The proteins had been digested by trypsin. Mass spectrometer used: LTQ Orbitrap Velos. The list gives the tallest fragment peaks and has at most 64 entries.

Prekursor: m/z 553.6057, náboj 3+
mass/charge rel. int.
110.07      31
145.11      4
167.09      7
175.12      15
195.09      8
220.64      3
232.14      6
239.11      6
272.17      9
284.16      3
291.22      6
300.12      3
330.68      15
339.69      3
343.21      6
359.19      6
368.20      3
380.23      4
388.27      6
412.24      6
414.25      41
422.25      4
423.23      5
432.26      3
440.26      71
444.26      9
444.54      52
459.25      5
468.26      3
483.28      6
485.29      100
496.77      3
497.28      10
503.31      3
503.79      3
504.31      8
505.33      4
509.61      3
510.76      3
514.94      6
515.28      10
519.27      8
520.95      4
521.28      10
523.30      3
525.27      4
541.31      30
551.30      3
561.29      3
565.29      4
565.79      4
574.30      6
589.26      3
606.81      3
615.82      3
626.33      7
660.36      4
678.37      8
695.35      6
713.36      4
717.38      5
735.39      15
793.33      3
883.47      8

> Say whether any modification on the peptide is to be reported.
Yes. Modification(s): an iTRAQ 4-plex tag on the N-terminus and phosphorylation on T3.

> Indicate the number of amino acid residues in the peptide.
It has 14 residues.

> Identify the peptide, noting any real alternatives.
1. [iTRAQ4plex]-SVT[Phospho]PDSLGHTPPAR (90%)
2. [iTRAQ4plex]-SVTPDS[Phospho]LGHTPPAR (10%)
Too few site-determining ions to place the modification firmly.

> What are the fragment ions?
175.12  y1
343.21  y3
440.26  y4
220.64  y4²⁺
541.31  y5
678.37  y6
339.69  y6²⁺
735.39  y7
368.20  y7²⁺
468.26  y9²⁺
574.30  y11²⁺
232.14  b1
422.25  y4-H2O
423.23  y4-NH3
523.30  y5-H2O
660.36  y6-H2O
330.68  y6-H2O²⁺
717.38  y7-H2O
359.19  y7-H2O²⁺
459.25  y9-H2O²⁺
565.29  y11-H2O²⁺
615.82  y12-H3PO4²⁺
414.25  b3-H3PO4
626.33  b5-H3PO4
713.36  b6-H3PO4
793.33  b6-H2O
883.47  b8-H3PO4
510.76  b9-H3PO4²⁺
561.29  b10-H3PO4²⁺
520.95  precursor-H3PO4³⁺
167.09  int GH-CO
195.09  int GH
239.11  int HT
300.12  int PDS
110.07  imm(H)
145.11  intact tag
565.79  y11-H2O²⁺ M+1